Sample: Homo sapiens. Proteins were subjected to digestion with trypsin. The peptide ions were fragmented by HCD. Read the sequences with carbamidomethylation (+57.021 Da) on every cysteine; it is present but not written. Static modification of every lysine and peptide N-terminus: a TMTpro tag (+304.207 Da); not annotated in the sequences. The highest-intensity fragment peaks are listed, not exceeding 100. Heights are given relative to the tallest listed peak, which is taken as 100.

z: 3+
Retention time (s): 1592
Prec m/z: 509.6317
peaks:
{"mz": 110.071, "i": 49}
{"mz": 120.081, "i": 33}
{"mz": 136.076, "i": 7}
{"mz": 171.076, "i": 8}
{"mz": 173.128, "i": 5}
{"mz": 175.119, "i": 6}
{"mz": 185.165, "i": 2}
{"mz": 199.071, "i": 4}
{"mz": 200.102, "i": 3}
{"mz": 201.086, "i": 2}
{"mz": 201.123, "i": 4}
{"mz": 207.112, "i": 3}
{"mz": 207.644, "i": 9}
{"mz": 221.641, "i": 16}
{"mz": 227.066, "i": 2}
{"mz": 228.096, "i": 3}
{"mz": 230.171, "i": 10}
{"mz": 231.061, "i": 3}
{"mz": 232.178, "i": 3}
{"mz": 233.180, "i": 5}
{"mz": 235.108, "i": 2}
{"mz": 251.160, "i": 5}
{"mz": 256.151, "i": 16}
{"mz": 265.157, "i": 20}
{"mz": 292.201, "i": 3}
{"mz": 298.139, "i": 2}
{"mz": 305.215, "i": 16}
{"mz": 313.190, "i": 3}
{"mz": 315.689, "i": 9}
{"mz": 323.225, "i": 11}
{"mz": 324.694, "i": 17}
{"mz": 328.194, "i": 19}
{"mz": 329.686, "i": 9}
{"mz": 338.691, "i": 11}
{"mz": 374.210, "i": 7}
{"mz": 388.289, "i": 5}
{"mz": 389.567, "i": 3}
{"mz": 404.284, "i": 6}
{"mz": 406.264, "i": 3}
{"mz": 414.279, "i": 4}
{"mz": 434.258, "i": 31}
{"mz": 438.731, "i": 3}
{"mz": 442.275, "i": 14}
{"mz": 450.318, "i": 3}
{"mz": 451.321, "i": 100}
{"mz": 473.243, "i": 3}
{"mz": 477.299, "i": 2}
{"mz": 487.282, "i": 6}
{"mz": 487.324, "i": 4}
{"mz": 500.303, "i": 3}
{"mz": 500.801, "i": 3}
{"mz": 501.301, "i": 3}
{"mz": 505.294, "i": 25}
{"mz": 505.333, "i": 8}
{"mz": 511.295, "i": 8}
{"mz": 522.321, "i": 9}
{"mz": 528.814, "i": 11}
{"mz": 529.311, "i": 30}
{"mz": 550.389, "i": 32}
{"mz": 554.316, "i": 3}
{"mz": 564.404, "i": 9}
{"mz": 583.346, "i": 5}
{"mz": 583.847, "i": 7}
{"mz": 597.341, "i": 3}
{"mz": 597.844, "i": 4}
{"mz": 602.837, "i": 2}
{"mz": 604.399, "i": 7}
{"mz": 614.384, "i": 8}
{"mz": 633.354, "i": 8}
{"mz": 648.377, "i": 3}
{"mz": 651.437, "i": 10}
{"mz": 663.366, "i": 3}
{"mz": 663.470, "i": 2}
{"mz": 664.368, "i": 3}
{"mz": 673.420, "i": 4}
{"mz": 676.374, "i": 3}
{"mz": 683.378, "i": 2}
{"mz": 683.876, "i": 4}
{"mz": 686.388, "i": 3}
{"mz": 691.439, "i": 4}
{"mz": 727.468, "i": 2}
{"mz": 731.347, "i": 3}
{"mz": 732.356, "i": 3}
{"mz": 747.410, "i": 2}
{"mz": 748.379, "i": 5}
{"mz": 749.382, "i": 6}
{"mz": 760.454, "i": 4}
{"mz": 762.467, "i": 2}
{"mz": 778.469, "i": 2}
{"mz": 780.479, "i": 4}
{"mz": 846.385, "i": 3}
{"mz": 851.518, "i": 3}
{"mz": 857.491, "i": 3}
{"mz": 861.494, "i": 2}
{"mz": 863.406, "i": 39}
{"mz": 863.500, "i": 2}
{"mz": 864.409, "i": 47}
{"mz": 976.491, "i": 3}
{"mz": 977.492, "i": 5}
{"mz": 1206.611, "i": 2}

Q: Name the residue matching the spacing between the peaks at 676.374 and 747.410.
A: The gap amounts to 71.036; the matching residue is alanine (A) at residue mass 71.037.

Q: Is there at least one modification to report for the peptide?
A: The answer is no.

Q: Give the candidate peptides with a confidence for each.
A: HSFAESLK
Estimated confidence: 0.99

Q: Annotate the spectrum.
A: y1 (451.321) | y2 (564.404) | y3 (651.437) | y4 (780.479) | y5 (851.518) | b1 (442.275) | b1++ (221.641) | b2 (529.311) | b2++ (265.157) | b3 (676.374) | b3++ (338.691) | b4 (747.410) | b4++ (374.210) | b5++ (438.731) | y4-H2O (762.467) | b2-H2O (511.295) | b2-H2O++ (256.151) | b3-H2O++ (329.686) | b6-H2O++ (473.243) | a1 (414.279) | a3 (648.377) | int(SL-CO) (173.128) | int(AE) (201.086) | int(SL) (201.123) | int(SF-CO) (207.112) | int(SF) (235.108) | imm H (110.071) | imm F (120.081) | whole tag (305.215)

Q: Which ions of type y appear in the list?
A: y1, y2, y3, y4 and y5.

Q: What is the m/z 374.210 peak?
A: m/z 374.210 represents b4++, namely the first 4 residues (HSFA), charge 2+.

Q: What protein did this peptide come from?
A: Protein FAM110B (FAM110B, Q8TC76), residues 157 to 164.

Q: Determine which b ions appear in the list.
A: b1, b2, b3, b4 and b5.